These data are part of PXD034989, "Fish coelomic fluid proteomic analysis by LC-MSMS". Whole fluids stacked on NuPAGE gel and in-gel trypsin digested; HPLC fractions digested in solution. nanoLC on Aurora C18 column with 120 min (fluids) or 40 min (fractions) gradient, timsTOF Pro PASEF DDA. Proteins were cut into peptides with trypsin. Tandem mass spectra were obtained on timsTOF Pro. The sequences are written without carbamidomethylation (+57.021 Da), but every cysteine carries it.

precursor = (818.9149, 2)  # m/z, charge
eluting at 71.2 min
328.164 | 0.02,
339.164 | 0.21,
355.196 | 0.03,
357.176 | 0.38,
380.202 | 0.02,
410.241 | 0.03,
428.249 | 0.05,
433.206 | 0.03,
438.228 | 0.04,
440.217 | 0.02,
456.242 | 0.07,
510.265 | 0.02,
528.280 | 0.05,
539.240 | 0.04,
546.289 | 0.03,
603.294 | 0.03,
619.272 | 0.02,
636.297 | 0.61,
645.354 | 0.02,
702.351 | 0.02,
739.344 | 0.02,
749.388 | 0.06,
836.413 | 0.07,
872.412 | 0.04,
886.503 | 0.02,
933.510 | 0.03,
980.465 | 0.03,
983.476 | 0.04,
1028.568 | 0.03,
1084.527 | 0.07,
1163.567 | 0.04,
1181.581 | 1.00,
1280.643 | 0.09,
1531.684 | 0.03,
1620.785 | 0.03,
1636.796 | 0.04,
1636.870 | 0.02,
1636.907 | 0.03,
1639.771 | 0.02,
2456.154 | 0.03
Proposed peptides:
1. EVQVPTFSIPNDYK, very strong
PTMs: none
Monoisotopic mass: 1635.8144 Da
Precursor error: +0.5 ppm
Precursor neutral mass: 1635.815 Da
Order not shown by the fragments: E1-Q3, N11-K14
Peak identities: 539.240 is y4; 636.297 is y5; 749.388 is y6; 836.413 is y7; 983.476 is y8; 1084.527 is y9; 1181.581 is y10; 1280.643 is y11; 357.176 is b3; 456.242 is b4; 619.272 is y5-NH3; 1163.567 is y10-H2O; 339.164 is b3-H2O; 438.228 is b4-H2O; 428.249 is a4; 433.206 is int PTFS; 546.289 is int PTFSI